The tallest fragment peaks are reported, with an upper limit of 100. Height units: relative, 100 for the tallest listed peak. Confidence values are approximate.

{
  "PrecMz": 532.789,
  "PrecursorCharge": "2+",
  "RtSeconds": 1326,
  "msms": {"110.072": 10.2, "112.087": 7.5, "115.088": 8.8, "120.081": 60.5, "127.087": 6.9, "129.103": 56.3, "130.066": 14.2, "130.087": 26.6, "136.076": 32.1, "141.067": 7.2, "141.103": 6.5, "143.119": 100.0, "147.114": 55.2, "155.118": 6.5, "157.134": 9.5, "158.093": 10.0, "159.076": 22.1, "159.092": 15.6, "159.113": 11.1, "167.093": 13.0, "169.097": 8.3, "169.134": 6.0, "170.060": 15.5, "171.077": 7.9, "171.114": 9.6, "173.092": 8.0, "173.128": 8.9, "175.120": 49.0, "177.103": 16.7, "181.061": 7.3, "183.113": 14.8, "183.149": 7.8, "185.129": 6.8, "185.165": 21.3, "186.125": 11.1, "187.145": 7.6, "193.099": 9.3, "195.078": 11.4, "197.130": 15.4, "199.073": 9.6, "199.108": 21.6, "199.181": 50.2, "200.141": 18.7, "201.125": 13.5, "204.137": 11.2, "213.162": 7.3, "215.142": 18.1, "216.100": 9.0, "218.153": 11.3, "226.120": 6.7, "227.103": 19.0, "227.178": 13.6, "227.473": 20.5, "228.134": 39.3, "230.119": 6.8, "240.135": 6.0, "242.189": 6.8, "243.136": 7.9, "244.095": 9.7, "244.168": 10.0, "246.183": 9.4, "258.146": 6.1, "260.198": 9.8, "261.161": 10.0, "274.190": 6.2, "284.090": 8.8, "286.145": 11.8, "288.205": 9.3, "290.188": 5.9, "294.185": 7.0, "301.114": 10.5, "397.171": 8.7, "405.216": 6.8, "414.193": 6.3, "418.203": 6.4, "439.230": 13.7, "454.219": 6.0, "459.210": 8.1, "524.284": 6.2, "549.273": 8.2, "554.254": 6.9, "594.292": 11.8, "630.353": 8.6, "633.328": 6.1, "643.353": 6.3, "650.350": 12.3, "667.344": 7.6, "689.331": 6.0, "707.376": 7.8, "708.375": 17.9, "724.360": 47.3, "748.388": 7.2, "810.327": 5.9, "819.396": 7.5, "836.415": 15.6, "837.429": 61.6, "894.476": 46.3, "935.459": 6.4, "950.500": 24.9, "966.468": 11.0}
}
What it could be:
1. [+57.0215]-LGLGLDYTR	0.85
Modifications: carbamidomethylation on the N-terminus
Backbone bonds with an ion: 7 of 8
Order not fixed by the main ion series: Y7-T8
Fragment matches: immonium R-NH3 = 112.087 | immonium Y = 136.076 | a1 = 143.119 | y1-NH3 = 158.093 | b1 = 171.114 | y1 = 175.120 | a2 = 200.141 | b2 = 228.134 | y3 = 439.230 | prec-NH3 2+ = 524.284 | y4 = 554.254 | y5 = 667.344 | y6 = 724.360 | y8 = 894.476

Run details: Peptides were produced with trypsin as the protease. Fragment spectra were generated by HCD and measured on Q Exactive HF.